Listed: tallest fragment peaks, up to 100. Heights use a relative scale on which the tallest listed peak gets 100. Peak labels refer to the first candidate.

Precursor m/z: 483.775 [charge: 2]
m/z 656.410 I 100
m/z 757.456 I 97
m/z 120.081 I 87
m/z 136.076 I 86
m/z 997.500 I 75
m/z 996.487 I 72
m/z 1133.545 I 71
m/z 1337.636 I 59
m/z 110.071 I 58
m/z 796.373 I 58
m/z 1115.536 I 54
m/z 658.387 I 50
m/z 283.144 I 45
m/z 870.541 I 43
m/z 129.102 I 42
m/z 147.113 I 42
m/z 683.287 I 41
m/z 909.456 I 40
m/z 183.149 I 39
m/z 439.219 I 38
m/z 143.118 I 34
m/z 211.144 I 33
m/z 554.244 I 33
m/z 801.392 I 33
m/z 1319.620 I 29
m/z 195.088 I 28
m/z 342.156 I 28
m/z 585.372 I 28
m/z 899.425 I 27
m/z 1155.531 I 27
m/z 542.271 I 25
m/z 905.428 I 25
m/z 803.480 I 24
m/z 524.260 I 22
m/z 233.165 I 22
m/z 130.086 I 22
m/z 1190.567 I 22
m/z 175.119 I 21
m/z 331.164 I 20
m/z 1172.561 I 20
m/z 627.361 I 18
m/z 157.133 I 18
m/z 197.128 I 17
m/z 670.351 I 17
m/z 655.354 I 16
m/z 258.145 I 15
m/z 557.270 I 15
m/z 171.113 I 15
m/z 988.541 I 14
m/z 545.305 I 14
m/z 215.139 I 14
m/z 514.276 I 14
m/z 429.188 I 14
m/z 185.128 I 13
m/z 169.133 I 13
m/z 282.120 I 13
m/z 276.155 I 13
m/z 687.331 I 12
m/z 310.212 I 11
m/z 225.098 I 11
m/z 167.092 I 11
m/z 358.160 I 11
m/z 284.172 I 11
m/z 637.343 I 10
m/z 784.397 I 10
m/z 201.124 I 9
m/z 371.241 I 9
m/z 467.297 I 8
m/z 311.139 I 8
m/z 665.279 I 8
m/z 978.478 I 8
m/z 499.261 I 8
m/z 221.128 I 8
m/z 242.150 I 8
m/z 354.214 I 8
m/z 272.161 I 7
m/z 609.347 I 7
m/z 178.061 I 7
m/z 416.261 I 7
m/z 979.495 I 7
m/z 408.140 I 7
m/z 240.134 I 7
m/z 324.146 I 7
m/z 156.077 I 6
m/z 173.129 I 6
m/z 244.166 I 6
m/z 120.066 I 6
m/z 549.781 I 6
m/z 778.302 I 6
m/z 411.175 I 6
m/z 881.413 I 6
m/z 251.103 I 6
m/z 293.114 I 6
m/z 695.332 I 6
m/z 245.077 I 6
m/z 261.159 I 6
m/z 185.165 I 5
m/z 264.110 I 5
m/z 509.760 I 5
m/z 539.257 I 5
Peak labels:
ion	m/z
y1+	175.119
y3+	371.241
y5+	585.372
y6+	656.410
y7+	803.480
b2+	311.139
y3-NH3+	354.214
y4-NH3+	467.297
a2+	283.144
imm(F)	120.081
imm(Y)	136.076
What it could be:
- YFATLPVR | 95%
Molecular formula: C47H71N11O11
Theoretical neutral mass: 965.5335 Da
Bond coverage: 5 of 7
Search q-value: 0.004
Order taken from the database: T4-L5, P6-V7
Probable co-eluting peptide: IFGHSILEDYEK (3+), giving y1+ 147.113, b2+ 261.159, y2+ 276.155, y3+ 439.219, b5+ 542.271, y4+ 554.244, b6+ 655.354, y5+ 683.287, y6+ 796.373, y7+ 909.456, y8+ 996.487, y9+ 1133.545, y10+ 1190.567, y11+ 1337.636

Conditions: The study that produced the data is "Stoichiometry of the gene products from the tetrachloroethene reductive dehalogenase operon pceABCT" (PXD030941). The protein sample was treated with trypsin for digestion. The peptides were measured on Orbitrap Exploris 480.